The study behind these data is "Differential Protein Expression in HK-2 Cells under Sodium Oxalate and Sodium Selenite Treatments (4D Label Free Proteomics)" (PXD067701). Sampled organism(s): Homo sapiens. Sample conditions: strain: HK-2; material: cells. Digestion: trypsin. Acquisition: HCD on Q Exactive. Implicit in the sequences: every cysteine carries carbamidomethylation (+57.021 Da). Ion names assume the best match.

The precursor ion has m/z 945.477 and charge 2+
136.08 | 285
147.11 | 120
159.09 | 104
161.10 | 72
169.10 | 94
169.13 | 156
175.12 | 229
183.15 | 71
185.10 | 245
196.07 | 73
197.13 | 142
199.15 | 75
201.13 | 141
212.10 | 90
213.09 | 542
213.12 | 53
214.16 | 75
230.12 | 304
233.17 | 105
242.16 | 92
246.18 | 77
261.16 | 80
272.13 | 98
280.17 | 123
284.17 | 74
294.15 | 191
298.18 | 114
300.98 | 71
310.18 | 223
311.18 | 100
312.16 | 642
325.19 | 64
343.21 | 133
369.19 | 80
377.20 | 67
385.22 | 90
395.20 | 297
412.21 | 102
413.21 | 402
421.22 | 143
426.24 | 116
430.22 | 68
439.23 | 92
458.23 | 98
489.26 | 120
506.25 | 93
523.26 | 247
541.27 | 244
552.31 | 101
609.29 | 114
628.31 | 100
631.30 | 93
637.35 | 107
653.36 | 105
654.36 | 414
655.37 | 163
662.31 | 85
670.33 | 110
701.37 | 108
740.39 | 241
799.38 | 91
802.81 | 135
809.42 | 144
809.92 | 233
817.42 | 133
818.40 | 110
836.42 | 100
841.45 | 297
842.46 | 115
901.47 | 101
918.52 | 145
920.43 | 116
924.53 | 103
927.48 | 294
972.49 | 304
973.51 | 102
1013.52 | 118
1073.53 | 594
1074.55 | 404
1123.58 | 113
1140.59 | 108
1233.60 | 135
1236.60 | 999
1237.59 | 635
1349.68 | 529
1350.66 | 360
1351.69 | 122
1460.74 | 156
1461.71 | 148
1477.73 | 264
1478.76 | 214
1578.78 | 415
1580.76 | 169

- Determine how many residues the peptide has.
  The peptide is 16 residues long.

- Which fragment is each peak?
  y1 +K = 147.11; y2 +Y = 310.18; y3 +E = 439.23; y4 +L = 552.31; y5 +T = 653.36; y6 +S = 740.39; y7 +T = 841.45; y8 +M = 972.49; y9 +T = 1073.53; y10 +Y = 1236.60; y11 +L = 1349.68; y12 +Q = 1477.73; y13 +T = 1578.78; b2 +DP = 213.09; b3 +V = 312.16; b4 +T = 413.21; b5 +Q = 541.27; b6 +L = 654.36; b7 +Y = 817.42; b11 = 1237.59; b14 +TLE = 1580.76; y3-H2O = 421.22; b3-H2O = 294.15; b4-H2O = 395.20; b5-H2O = 523.26; a2 = 185.10; a3 = 284.17; internal PV = 197.13; internal VT = 201.13; internal TQ-H2O = 212.10; internal TQ = 230.12; internal PVT = 298.18; internal PVTQ = 426.24; Y immonium = 136.08

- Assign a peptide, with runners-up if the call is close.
  - DPVTQLYTMTSTLEYK	very high